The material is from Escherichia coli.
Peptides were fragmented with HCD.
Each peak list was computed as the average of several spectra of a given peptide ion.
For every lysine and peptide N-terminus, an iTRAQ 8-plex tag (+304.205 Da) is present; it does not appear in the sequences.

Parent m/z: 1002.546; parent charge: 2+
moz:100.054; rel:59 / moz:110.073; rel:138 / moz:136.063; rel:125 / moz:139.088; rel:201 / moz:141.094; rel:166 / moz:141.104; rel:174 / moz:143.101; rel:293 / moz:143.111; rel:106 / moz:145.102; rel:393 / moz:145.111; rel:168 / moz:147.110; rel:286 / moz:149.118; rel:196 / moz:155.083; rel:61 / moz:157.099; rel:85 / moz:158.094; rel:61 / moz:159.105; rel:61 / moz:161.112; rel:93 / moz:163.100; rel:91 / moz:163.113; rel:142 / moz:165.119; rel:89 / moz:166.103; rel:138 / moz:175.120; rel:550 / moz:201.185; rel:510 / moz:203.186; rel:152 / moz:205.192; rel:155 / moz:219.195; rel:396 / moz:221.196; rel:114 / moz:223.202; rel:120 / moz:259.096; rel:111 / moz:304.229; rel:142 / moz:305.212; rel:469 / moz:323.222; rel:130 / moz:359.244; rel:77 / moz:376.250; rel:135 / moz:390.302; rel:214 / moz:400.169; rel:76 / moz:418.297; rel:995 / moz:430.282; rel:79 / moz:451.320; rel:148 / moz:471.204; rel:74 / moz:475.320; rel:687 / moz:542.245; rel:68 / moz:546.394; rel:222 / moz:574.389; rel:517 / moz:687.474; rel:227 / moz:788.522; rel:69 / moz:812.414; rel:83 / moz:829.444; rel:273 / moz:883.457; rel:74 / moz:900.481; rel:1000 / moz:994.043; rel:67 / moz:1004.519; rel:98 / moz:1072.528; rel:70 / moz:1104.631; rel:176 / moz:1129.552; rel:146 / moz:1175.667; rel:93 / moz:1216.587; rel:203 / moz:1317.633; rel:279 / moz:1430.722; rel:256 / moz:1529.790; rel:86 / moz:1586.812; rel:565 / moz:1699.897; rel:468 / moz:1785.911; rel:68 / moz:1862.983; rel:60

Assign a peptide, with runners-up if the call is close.
IGVLTSGGDAPGMNAAIR - high, 99%

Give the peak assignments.
900.481,y9
418.297,b1
475.320,b2
1586.812,y17
175.120,y1
574.389,b3
305.212,whole tag
1317.633,y14
829.444,y8
1430.722,y15
687.474,b4
546.394,a3
390.302,a1
1216.587,y13
1104.631,b9
1129.552,y12
1175.667,b10
1529.790,y16
157.099,internal GV
812.414,y8-NH3
430.282,y4
359.244,y3
400.169,internal PGMN
883.457,y9-NH3
471.204,internal PGMNA
1072.528,y11
788.522,b5
542.245,internal PGMNAA
994.043,precursor-NH3^2+
155.083,internal PG
158.094,y1-NH3

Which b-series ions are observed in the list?
b1, b2, b3, b4, b5, b9 and b10.